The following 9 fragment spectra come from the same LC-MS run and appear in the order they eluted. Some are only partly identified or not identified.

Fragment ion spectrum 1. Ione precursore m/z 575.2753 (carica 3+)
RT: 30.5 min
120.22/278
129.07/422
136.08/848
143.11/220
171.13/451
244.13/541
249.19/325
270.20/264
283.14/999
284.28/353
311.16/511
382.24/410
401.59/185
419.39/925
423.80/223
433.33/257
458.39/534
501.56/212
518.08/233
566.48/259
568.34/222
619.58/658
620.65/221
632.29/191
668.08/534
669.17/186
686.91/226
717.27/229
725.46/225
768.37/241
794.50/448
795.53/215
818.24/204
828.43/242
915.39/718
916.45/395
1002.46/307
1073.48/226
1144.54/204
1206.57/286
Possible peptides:
  FYAVVAASPTSCENHK - very high, 99%
Peaks accounted for: 129.07 (y1-H2O); 136.08 (immonium Y); 283.14 (a2); 311.16 (b2); 382.24 (b3); 458.39 (y8^2+); 501.56 (y9^2+); 717.27 (y6); 818.24 (y7); 915.39 (y8); 916.45 (y8 M+1); 1002.46 (y9); 1073.48 (y10); 1144.54 (y11)

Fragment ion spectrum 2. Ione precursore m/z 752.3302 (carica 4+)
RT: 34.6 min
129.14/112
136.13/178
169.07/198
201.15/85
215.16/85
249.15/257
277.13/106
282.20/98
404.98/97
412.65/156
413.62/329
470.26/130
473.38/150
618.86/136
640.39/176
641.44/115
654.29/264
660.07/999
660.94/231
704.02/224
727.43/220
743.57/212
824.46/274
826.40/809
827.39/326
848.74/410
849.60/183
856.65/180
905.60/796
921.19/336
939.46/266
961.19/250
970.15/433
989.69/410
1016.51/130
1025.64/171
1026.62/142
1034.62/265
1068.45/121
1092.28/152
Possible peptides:
  SSEDSSDTSSEDEEDAKRPQMPKSAHR - low, 60%
Peaks accounted for: 413.62 (y7^2+); 470.26 (y4); 704.02 (y12^2+); 743.57 (b14^2+); 826.40 (y7); 827.39 (y7 M+1)

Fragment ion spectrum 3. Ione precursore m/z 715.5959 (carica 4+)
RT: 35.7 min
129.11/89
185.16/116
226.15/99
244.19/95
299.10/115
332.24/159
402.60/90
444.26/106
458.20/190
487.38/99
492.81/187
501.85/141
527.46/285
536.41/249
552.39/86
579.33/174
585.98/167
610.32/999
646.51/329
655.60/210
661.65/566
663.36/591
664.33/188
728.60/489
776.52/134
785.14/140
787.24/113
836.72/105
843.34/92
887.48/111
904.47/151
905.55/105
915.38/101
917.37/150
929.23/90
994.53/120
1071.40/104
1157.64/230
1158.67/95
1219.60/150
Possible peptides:
  [-17.0265]-QHEHGTNQSSVCLPSNPGVQLPAGGHPK - high, 90%
Peaks accounted for: 129.11 (y1-H2O); 226.15 (y2-H2O); 244.19 (y2); 332.24 (y7^2+); 458.20 (b8^2+); 501.85 (b9^2+); 579.33 (y12^2+); 646.51 (b12^2+); 663.36 (y7); 664.33 (y7 M+1); 728.60 (y15^2+); 776.52 (y8); 785.14 (y16^2+); 787.24 (b7); 836.72 (y17^2+); 843.34 (b16-NH3^2+ or b16-H2O^2+); 887.48 (y9-NH3); 904.47 (y9); 905.55 (y9 M+1); 915.38 (b8); 929.23 (b18^2+ or y19^2+); 1071.40 (b10-H2O); 1157.64 (y12); 1158.67 (y12 M+1)

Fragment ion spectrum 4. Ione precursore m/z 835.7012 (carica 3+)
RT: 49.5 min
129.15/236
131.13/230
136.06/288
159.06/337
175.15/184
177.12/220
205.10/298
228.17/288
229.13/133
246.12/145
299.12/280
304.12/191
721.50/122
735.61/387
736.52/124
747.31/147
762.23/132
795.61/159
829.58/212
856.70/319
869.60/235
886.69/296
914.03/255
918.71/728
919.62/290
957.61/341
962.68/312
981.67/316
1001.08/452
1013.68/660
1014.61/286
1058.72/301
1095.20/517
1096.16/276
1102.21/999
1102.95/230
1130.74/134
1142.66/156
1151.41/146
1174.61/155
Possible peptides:
  SASAYCSPSLQAEM[+15.9949]HMEQSLYR - low, 45%
  SASAYCSPSLQAEMHM[+15.9949]EQSLYR - low, 45%
Peaks accounted for (top candidate): 131.13 (a2); 136.06 (immonium Y); 159.06 (b2); 175.15 (y1); 228.17 (b3-H2O); 246.12 (b3); 299.12 (b4-H2O); 795.61 (y6); 918.71 (y15^2+); 1013.68 (y17^2+); 1095.20 (y18^2+); 1130.74 (y19^2+)

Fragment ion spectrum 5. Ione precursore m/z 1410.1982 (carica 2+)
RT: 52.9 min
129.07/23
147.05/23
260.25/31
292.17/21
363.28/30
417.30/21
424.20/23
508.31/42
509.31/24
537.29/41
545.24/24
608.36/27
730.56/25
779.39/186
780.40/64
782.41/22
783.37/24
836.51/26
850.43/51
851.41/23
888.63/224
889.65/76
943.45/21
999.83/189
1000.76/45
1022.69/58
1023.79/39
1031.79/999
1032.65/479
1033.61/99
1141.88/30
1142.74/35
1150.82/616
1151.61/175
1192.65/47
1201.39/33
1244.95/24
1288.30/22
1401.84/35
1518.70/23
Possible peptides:
  MLSSTPPTQIACAPSAITQAAPHQQNR - high, 90%
Peaks accounted for: 417.30 (y3); 545.24 (y4); 779.39 (y6); 780.40 (y6 M+1); 850.43 (y7); 851.41 (y7 M+1); 943.45 (b9); 1031.79 (y9-H2O); 1032.65 (y9-H2O M+1); 1150.82 (y22^2+ or y10); 1201.39 (y23^2+); 1244.95 (y24^2+); 1288.30 (y25^2+); 1518.70 (y14)

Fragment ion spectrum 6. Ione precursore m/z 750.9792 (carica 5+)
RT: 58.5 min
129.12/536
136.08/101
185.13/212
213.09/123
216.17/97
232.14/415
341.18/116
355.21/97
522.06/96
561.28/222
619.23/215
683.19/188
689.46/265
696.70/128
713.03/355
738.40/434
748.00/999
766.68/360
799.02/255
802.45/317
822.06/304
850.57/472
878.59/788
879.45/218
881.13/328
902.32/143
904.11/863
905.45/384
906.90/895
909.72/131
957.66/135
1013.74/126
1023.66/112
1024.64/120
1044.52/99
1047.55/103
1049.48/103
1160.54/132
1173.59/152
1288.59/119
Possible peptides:
  KLLLFDRHPDGVASVSFREPEEADHCIQTLDGR - high, 90%
Peaks accounted for: 232.14 (y2); 355.21 (b3); 522.06 (y9^2+); 561.28 (y5); 689.46 (y6); 696.70 (b12^2+); 799.02 (b21^3+); 802.45 (y7); 904.11 (b24^3+); 905.45 (y8); 1023.66 (b8); 1288.59 (b23-H2O^2+)

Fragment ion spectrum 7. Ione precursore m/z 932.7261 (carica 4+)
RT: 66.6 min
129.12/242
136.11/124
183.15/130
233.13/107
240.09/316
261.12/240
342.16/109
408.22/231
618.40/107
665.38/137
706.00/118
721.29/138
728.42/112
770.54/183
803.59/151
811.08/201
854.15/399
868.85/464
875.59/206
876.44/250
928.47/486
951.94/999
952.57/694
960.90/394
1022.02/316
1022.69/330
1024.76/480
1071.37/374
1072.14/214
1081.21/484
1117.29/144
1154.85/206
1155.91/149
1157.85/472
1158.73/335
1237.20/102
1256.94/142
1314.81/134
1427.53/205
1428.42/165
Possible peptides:
  EKPYFPIPEDCTFIQNVPLEDRVRGPKGPEEK - high, 90%
Peaks accounted for: 129.12 (y1-H2O); 136.11 (immonium Y); 240.09 (b2-H2O); 665.38 (b5); 721.29 (y19^3+); 854.15 (y15^2+); 875.59 (b7); 876.44 (y23^3+); 928.47 (precursor-H2O^4+); 951.94 (y25^3+); 960.90 (y17^2+); 1022.02 (y27^3+); 1024.76 (y18^2+); 1071.37 (y28^3+); 1081.21 (y19^2+); 1154.85 (y20^2+); 1157.85 (y30^3+); 1256.94 (y22^2+); 1427.53 (y25^2+)

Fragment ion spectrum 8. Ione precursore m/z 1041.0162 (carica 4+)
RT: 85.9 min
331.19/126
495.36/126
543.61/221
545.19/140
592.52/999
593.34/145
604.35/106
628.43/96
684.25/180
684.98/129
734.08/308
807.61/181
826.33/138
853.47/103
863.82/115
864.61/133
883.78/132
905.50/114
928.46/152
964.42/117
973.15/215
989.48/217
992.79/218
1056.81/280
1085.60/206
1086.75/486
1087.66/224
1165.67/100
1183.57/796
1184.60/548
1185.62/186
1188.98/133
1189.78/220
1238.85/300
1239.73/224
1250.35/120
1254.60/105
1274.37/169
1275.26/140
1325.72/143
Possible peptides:
  EMVEDPQSGLPGKVFACLSVLFVATTAVSLCVSTM[+15.9949]PDFR - low, 40%
  EM[+15.9949]VEDPQSGLPGKVFACLSVLFVATTAVSLCVSTMPDFR - very low, 15%
Peaks accounted for (top candidate): 592.52 (b11^2+ or y10^2+); 604.35 (b5); 684.98 (b13^2+); 1086.75 (b10 or y20^2+); 1165.67 (b22-H2O^2+ or b11-H2O); 1183.57 (b11); 1238.85 (y23^2+); 1254.60 (y11-NH3); 1274.37 (y24^2+)

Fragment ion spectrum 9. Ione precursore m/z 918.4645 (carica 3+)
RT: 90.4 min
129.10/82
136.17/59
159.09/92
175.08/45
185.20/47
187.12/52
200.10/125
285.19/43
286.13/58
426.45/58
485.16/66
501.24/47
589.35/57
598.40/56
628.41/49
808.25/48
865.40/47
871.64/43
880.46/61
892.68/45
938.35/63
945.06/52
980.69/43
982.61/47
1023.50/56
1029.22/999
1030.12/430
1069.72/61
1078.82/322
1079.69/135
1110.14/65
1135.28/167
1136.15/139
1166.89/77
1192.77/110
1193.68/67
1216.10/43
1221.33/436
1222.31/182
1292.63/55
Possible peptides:
  GAALGDLVPSRPPSFSPCPAEDLFPGR - high, 90%
Peaks accounted for: 129.10 (b2); 175.08 (y1); 200.10 (b3); 285.19 (a4); 485.16 (b6); 501.24 (y9^2+); 589.35 (y5); 598.40 (b7); 980.69 (y18^2+); 1029.22 (y19^2+); 1069.72 (y20-H2O^2+); 1078.82 (y20^2+); 1135.28 (y21^2+); 1192.77 (y22^2+); 1221.33 (y23^2+)

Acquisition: The sample was sourced from Mus musculus. Recorded for this sample: strain: TX1072 female embryonic stem cell line or derived clone; material: embryonic stem cell nuclear extract; extract: anti-FLAG immunoprecipitation, on-bead digest. Protein digestion was performed with trypsin. Fragmentation: HCD; instrument: Orbitrap Fusion. MS2 resolution: low (0.5 m/z tolerance).